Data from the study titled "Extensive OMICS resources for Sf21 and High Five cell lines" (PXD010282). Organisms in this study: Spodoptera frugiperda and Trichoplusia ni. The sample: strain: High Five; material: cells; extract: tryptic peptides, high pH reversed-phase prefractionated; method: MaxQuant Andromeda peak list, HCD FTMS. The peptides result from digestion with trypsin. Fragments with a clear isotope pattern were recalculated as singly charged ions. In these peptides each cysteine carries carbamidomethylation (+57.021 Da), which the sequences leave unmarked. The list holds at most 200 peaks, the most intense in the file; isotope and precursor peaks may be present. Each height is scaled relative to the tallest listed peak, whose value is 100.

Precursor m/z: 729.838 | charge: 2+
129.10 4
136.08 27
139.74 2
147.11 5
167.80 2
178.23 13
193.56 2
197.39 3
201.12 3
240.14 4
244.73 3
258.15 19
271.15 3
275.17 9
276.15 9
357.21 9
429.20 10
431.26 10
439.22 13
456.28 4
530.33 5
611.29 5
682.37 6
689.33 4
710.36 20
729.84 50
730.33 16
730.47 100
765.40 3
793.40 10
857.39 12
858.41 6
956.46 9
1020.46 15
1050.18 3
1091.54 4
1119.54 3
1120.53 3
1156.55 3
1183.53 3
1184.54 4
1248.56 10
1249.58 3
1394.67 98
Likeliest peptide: RNPENVM[Oxidation]YYEK
Confidence: 99%
Close rivals: nothing close
Theoretical neutral mass: 1457.6609 Da | Intensity explained: 42% | Backbone bonds with an ion: 7 of 10 | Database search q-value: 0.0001 | Protein match: N-alpha-acetyltransferase 15, NatA auxiliary subunit-like isoform X1 (LOC113500141, A0A7E5W8V7) | Protein positions: 252-262 | Taxon: Trichoplusia ni | Residues the ladder does not order: R1-N2, P3-N5
Peak assignments: 129.10 = y1-18 | 136.08 = immonium Y | 147.11 = y1 | 258.15 = y2-18 | 271.15 = b2 | 276.15 = y2 | 429.20 = b7^2 | 439.22 = y3 | 611.29 = b5 | 682.37 = a6 | 710.36 = b6 | 729.84 = p^2 | 793.40 = b7-64 | 857.39 = b7 | 956.46 = b8-64 | 1020.46 = b8 | 1183.53 = b9 | 1248.56 = b10-64